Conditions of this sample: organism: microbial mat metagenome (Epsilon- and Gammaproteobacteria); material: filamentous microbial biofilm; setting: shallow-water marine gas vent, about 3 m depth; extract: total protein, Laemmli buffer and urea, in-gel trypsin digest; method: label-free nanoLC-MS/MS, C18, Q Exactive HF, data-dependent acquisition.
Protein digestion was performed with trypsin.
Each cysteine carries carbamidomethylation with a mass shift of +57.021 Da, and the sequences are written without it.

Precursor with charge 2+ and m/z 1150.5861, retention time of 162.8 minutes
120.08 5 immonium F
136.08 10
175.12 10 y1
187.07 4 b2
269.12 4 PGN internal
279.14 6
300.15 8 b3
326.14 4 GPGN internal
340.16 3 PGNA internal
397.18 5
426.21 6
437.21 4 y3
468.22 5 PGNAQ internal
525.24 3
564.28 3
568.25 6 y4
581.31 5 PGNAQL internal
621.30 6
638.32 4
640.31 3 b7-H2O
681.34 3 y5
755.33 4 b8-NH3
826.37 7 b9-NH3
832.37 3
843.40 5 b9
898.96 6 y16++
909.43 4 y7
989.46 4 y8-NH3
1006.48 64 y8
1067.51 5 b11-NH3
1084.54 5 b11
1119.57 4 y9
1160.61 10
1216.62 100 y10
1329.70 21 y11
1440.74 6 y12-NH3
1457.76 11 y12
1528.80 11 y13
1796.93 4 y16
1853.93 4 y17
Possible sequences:
- GELFGPGNAQLPLPPMLMFDR, probability 99%
Calculated mass: 2299.1493 Da | Precursor error: +3.6 ppm | Matched intensity: 85% | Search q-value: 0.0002 | Order not fixed by the main ion series: G1-E2, P6-N8, P15-M16, F19-D20